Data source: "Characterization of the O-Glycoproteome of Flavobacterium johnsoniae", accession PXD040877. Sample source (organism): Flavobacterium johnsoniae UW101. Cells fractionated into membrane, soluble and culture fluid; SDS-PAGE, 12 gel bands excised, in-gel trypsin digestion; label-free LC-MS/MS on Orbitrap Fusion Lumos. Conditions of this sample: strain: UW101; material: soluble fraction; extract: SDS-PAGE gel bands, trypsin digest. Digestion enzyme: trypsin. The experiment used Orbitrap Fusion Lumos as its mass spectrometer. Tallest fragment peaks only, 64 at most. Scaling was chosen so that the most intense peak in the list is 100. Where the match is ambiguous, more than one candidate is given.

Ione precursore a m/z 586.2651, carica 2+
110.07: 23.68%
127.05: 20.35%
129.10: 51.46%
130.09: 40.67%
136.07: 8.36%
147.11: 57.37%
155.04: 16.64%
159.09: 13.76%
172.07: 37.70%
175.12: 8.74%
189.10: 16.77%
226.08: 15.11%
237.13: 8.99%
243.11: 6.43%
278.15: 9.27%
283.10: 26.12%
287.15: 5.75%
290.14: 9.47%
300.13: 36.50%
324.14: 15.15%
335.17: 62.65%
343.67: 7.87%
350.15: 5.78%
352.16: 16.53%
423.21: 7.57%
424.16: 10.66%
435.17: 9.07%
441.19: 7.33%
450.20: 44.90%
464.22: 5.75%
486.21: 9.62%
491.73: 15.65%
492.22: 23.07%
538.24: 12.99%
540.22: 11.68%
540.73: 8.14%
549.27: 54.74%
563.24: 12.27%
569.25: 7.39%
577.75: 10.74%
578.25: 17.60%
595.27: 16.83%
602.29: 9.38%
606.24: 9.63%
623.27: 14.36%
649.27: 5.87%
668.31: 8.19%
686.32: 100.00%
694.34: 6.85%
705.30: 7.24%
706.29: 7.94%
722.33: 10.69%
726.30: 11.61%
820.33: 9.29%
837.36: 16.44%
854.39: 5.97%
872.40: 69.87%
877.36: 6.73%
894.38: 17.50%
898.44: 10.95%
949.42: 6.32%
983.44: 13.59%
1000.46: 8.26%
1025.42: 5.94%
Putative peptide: GNQWHVDGMK [99%]
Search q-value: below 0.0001
Source protein: prolyl oligopeptidase (Fjoh_5032, A5F9U0)
Species: Flavobacterium johnsoniae
Order not shown by the fragments: G1-N2
Fragment assignments:
immonium H: 110.07
y1-H2O: 129.10
y1-NH3: 130.09
y1: 147.11
b2-NH3: 155.04
immonium W: 159.09
b2: 172.07
internal-HV: 237.13
internal-NQ: 243.11
y2: 278.15
b3-NH3: 283.10
b3: 300.13
internal-WH: 324.14
y3: 335.17
y6^2: 343.67
internal-HVD: 352.16
internal-WHV: 423.21
y4: 450.20
b4: 486.21
y8-H2O^2: 491.73
y8-NH3^2: 492.22
internal-WHVD: 538.24
y5: 549.27
precursor-NH3^2: 577.75
a5: 595.27
b5-NH3: 606.24
b5: 623.27
y6-H2O: 668.31
y6: 686.32
a6: 694.34
b6-NH3: 705.30
b6: 722.33
b7-NH3: 820.33
b7: 837.36
y7-H2O: 854.39
y7: 872.40
b8-NH3: 877.36
b8: 894.38
y8-NH3: 983.44
y8: 1000.46
b9: 1025.42